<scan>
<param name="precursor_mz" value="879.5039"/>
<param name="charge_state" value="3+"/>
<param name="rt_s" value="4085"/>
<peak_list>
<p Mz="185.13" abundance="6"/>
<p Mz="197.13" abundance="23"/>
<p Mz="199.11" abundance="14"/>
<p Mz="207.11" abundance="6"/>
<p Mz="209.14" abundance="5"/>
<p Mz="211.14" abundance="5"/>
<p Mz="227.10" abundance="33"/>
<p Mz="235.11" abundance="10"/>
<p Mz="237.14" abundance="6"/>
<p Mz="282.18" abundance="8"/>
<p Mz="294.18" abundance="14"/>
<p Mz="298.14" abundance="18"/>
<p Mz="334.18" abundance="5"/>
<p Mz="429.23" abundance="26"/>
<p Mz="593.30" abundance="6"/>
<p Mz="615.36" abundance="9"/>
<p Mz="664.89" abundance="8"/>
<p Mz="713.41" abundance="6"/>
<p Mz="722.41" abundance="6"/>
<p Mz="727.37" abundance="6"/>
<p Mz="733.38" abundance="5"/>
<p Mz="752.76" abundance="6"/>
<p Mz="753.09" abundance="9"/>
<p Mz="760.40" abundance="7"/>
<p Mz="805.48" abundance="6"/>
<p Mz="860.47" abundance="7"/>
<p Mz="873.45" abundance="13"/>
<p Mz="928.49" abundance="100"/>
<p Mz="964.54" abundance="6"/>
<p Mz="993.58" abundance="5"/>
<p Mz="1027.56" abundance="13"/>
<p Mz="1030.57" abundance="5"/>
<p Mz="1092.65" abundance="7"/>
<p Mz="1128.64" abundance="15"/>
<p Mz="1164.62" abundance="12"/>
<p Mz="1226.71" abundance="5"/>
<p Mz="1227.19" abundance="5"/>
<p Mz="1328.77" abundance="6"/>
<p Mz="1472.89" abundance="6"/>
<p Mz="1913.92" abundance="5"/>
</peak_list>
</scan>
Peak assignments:
b2 185.13
b3 282.18
int PVP 294.18
y6 760.40
b15^2 805.48
y8 928.49
y9 1027.56
y18^2 1030.57
y20^2 1128.64
y10 1164.62
y22^2 1226.71
b14 1472.89
Best hit: AIPVPVKQIEQVAVHVPAPYPVER
Match confidence: highly likely, 90%
Other possibilities: none
PTMs: none; Elemental formula: C123H198N32O32; Error: +1.8 ppm; Share of listed intensity explained: 42%; Cleavages seen: 8 of 23; Source protein: Uncharacterized protein (HERILL_LOCUS8684, A0A7R8URU7); Protein positions: 190-213; Organism: Hermetia illucens; Order not fixed by the main ion series: A1-I2, P5-V6, K7-V14, P17-A18, P19-R24

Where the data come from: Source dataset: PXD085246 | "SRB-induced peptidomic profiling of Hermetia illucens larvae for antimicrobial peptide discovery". Organism(s): Hermetia illucens. Whole larvae collected 24 h after injection were ground in liquid nitrogen and lysed in 8 M urea with protease inhibitor, sonicated and centrifuged; peptides were collected by ultrafiltration and analysed by EASY-nLC 1200 nanoLC-MS/MS on a Q Exactive HF-X. Conditions of this sample: material: whole larvae; time: fifth-instar larvae, 24 h after challenge; treatment: untreated control; extract: 8 M urea lysate, ultrafiltration filtrate (peptides). Keep in mind that nobody digested this sample with a protease before measuring it. Run on Q Exactive HF-X, fragmented with HCD.